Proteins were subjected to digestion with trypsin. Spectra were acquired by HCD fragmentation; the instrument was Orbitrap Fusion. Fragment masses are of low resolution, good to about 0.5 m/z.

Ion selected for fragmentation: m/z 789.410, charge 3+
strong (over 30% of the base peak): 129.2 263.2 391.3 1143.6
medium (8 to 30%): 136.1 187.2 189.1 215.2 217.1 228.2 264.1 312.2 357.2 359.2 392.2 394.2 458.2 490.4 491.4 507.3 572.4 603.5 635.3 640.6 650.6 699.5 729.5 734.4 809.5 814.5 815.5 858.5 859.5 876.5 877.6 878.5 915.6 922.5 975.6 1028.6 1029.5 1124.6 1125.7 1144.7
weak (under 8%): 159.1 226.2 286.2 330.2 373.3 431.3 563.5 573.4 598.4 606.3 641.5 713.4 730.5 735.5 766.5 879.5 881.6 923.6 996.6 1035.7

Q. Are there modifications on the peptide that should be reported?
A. No, there is none to report.

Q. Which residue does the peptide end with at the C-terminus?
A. Residue: phenylalanine (F).

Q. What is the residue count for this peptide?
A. 22 amino acid residues.

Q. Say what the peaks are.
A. 263.2 y2 +PF; 391.3 y3 +K; 490.4 y4 +V; 603.5 y5 +L; 766.5 y6 +Y; 881.6 y7 +D; 996.6 y8 +D; 1124.6 y10 +GA; 217.1 b2 +DT; 330.2 b3 +L; 431.3 b4 +T; 858.5 b8; 915.6 b9 +G; 458.2 b9²⁺; 1028.6 b10 +L; 1143.6 b11 +D; 572.4 b11²⁺; 650.6 b13²⁺ +VG; 373.3 y3-H2O; 312.2 b3-H2O; 189.1 a2; 734.4 b15-H2O²⁺ or b21³⁺; 136.1 imm(Y); 859.5 b8 M+1; 1029.5 b10 M+1; 1144.7 b11 M+1

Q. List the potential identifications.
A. DTLTDKIAGLDVGADDYLVKPF (0.99)

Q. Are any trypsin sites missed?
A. 1 skipped, after K6.

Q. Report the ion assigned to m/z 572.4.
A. m/z 572.4 is identified as b11²⁺, representing the first 11 residues (DTLTDKIAGLD), charge 2+.

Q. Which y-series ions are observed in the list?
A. y2, y3, y4, y5, y6, y7, y8 and y10.